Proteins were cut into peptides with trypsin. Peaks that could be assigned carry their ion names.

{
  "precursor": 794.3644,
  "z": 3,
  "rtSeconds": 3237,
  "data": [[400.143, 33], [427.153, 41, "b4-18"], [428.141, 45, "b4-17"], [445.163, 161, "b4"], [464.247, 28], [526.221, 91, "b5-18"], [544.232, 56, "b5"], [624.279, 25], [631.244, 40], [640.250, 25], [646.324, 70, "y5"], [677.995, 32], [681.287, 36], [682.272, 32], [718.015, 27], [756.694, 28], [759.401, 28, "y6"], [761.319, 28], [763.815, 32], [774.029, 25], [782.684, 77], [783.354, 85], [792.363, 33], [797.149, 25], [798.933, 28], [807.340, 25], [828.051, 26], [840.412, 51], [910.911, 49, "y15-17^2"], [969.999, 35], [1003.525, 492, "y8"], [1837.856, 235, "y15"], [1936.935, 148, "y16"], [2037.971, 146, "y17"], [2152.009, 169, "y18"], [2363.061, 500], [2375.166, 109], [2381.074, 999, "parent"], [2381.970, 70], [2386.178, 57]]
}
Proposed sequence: DNNTVC[Carbamidomethyl]PHPDDIPFLNQQTR
Estimated confidence: probable
Elemental formula: C100H153N31O35S | Error: -6.4 ppm | Bond coverage: 7 of 19 | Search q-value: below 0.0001 | Precursor neutral mass: 2380.071 Da